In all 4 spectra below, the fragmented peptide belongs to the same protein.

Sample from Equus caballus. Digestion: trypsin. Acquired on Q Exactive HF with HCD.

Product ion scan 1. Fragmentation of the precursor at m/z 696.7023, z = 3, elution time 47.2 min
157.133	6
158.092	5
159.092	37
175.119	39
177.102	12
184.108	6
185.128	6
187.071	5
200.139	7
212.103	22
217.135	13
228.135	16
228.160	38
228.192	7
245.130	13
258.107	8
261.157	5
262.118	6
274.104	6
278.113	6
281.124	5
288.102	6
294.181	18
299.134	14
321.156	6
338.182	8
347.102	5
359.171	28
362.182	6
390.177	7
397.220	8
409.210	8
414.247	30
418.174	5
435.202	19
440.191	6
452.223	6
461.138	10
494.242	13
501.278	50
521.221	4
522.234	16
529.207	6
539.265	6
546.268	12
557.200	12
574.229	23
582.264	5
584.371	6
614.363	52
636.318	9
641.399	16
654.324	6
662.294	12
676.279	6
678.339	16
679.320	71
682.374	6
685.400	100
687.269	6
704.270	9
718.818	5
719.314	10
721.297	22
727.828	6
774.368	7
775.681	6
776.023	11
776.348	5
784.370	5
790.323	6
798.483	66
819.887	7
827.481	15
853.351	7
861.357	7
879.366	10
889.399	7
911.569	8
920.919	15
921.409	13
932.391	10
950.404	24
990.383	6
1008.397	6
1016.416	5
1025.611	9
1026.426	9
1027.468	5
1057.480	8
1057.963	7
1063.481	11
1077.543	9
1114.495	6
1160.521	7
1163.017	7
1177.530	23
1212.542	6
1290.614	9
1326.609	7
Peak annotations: {"175.119": "y1+ +R", "414.247": "y4+ +PAA", "501.278": "y5+ +S", "614.363": "y6+ +L", "685.400": "y7+ +A", "798.483": "y8+ +L", "911.569": "y9+ +I", "1025.611": "y10+ +N", "262.118": "b3+ +GFG", "390.177": "b5+ +GA", "521.221": "b6+ +M", "879.366": "b10+", "950.404": "b11+ +A", "1063.481": "b12+ +L", "1177.530": "b13+ +N", "1290.614": "b14+ +I", "158.092": "y1-NH3+", "397.220": "y4-NH3+", "790.323": "b9-H2O+", "861.357": "b10-H2O+", "932.391": "b11-H2O+", "177.102": "a2+", "362.182": "a5+", "258.107": "int(DAA)"}
Interpretation: GFGGAMTDAAALNILALSPAAR
Reliability: almost certain, 99%

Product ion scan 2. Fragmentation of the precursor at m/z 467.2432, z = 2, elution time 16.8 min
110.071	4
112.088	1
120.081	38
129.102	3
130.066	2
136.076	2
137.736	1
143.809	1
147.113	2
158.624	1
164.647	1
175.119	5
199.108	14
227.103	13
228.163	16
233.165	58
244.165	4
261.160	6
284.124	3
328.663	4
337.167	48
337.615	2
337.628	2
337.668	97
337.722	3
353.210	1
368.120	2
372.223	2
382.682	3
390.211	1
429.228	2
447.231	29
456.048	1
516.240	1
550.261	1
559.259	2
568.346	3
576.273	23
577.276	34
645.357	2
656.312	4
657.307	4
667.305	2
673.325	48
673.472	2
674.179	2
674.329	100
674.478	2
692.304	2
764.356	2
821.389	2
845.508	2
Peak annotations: {"175.119": "y1+ +R", "390.211": "y3+ +SQ", "447.231": "y4+ +G", "576.273": "y5+ +E", "673.325": "y6+ +P", "337.167": "y6++", "261.160": "b2+ +FI", "233.165": "a2+", "199.108": "int(PE-CO)", "227.103": "int(PE)", "284.124": "int(PEG)", "112.088": "imm(R-NH3)", "120.081": "imm(F)"}
Interpretation: FIPEGSQR
Reliability: almost certain, 99%

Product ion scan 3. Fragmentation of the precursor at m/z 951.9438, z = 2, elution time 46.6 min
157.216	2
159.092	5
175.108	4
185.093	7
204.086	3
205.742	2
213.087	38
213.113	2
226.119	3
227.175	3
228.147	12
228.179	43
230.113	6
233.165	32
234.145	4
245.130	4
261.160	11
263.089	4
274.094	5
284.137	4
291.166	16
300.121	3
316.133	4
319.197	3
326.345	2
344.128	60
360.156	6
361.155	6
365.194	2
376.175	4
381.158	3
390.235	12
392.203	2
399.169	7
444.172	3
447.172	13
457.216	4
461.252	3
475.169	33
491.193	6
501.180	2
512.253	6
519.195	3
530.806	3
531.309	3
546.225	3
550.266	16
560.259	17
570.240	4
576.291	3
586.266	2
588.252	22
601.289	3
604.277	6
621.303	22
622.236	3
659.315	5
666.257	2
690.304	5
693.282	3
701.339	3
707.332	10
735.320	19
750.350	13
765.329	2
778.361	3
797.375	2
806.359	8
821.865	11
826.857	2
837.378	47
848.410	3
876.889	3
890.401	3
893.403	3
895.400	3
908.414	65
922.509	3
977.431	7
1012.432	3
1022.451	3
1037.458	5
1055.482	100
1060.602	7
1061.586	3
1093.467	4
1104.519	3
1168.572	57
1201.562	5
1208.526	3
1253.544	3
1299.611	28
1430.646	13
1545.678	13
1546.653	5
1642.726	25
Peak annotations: {"234.145": "y2+ +SK", "291.166": "y3+ +G", "390.235": "y4+ +V", "550.266": "y5+ +C(+57.02)", "621.303": "y6+ +A", "750.350": "y7+ +E", "837.378": "y8+ +S", "908.414": "y9+ +A", "1055.482": "y10+ +F", "1168.572": "y11+ +L", "1299.611": "y12+ +M", "1430.646": "y13+ +M", "1545.678": "y14+ +D", "1642.726": "y15+ +P", "821.865": "y15++", "895.400": "y16++ +F", "261.160": "b2+ +LF", "604.277": "b5+ +PDM", "735.320": "b6+ +M", "848.410": "b7+ +L", "890.401": "y9-H2O+", "586.266": "b5-H2O+", "233.165": "a2+", "185.093": "int(PD-CO)", "213.087": "int(PD)", "245.130": "int(FP)", "263.089": "int(MM)", "344.128": "int(PDM)", "360.156": "int(FPD)", "376.175": "int(MML)", "392.203": "int(MLF)", "475.169": "int(PDMM)", "491.193": "int(FPDM)", "588.252": "int(PDMML)"}
Interpretation: LFPDMMLFASEAC(+57.02)VGSK
Reliability: almost certain, 99%

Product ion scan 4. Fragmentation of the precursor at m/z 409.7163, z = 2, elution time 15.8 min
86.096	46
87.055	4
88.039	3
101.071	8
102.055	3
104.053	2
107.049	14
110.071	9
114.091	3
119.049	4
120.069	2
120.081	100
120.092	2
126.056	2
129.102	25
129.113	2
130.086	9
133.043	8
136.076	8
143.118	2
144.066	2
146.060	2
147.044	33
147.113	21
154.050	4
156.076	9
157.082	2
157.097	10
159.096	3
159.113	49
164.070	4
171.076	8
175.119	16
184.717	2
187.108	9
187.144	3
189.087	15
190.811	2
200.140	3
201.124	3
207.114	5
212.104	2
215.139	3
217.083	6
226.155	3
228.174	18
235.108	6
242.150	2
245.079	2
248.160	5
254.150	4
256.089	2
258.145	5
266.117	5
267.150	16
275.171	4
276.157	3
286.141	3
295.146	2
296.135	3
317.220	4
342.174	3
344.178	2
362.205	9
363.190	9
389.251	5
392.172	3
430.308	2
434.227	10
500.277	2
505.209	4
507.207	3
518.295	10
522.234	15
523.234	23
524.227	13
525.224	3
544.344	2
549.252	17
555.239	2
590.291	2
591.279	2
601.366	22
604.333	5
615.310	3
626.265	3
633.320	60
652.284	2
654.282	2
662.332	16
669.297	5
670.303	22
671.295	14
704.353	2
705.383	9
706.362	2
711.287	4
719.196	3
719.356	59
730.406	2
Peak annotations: {"147.113": "y1+ +K", "276.157": "y2+ +E", "363.190": "y3+ +S", "434.227": "y4+ +A", "549.252": "y5+ +D", "662.332": "y6+ +L", "719.356": "y7+ +G", "157.097": "b2+ +VG", "130.086": "y1-NH3+", "258.145": "y2-H2O+", "129.102": "a2+", "286.141": "int(GLD)", "86.096": "imm(L/I)", "88.039": "imm(D)", "102.055": "imm(E)"}
Interpretation: VGLDASEK
Reliability: almost certain, 99%

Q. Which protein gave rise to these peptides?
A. Glucosylceramidase (GBA1, F6WDY8).

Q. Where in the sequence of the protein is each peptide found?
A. GFGGAMTDAAALNILALSPAAR (171-192), LFPDMMLFASEACVGSK (421-437), FIPEGSQR (517-524), VGLDASEK (525-532).

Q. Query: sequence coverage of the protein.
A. Coverage by residue: 55 of 588 (9%).